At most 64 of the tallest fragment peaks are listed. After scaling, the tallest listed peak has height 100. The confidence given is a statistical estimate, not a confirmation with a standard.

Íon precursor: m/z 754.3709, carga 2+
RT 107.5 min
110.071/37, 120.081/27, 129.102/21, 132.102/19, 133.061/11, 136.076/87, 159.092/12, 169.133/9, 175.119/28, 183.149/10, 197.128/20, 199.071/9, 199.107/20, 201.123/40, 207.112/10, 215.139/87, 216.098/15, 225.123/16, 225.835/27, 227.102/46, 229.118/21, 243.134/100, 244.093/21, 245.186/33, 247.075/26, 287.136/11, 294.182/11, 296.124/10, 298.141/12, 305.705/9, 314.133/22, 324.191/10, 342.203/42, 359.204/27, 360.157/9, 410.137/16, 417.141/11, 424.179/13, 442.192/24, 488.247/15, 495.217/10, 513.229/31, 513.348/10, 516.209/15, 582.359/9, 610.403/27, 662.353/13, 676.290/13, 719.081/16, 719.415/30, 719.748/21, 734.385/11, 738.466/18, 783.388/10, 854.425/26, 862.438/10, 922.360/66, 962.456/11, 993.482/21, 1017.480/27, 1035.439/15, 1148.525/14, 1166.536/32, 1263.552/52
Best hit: ELVPESQAYMDLL
P(correct): 99%
PTMs: none
Molecular formula: C67H106N14O23S
Calculated monoisotopic mass: 1506.7276 Da
Precursor mass error: -0.2 ppm
Cleavages seen: 8 of 12
Order taken from the database: E1-L2, P4-Q7
Peak labels: 132.10 = y1, 136.08 = immonium Y, 215.14 = a2, 225.12 = b2-H2O, 243.13 = b2, 245.19 = y2, 287.14 = int SQA, 296.12 = int PES-H2O, 314.13 = int PES, 324.19 = b3-H2O, 342.20 = b3, 360.16 = int MDL, 410.14 = int YMD, 442.19 = int PESQ, 513.23 = int PESQA, 676.29 = int PESQAY, 783.39 = b7, 854.43 = b8, 1017.48 = b9, 1148.53 = b10, 1166.54 = y10, 1263.55 = b11

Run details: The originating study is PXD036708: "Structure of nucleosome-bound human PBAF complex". The origin of the sample is Homo sapiens. Conditions of this sample: strain: Expi293F; material: purified recombinant PBAF complex bound to acetylated nucleosome; treatment: DSS cross-linking with ADP-BeF3. Digestion protease: trypsin. Fragmentation was carried out by HCD, with Q Exactive as the instrument.